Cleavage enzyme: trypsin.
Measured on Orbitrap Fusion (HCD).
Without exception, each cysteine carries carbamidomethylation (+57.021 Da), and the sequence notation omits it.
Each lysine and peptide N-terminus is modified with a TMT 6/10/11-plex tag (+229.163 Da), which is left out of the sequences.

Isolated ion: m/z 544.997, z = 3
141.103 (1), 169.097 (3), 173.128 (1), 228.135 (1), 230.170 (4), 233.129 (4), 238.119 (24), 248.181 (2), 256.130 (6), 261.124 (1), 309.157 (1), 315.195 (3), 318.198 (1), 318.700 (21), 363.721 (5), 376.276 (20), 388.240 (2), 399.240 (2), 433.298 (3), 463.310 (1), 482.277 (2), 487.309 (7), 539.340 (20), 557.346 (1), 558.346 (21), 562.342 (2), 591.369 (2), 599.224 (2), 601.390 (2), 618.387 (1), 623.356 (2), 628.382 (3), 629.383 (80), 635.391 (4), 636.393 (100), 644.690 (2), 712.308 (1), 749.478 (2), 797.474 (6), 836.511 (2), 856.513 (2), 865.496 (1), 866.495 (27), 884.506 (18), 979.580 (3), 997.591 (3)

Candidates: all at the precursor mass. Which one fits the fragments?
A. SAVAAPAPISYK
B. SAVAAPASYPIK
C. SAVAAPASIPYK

C - SAVAAPASIPYK. Matched b and y ions stand at 8 for A, 9 for B and 13 for C.

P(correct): 99%
Ion assignments:
m/z 376.276: y1
m/z 539.340: y2
m/z 636.393: y3
m/z 318.700: y3²⁺
m/z 749.478: y4
m/z 836.511: y5
m/z 388.240: b2
m/z 487.309: b3
m/z 558.346: b4
m/z 629.383: b5
m/z 797.474: b7
m/z 884.506: b8
m/z 997.591: b9
m/z 618.387: y3-H2O
m/z 866.495: b8-H2O
m/z 979.580: b9-H2O
m/z 601.390: a5
m/z 856.513: a8
m/z 141.103: int(AP-CO)
m/z 169.097: int(AP)
m/z 233.129: int(PY-CO)
m/z 238.119: int(PAS-H2O)
m/z 256.130: int(PAS)
m/z 261.124: int(PY)
m/z 230.170: whole tag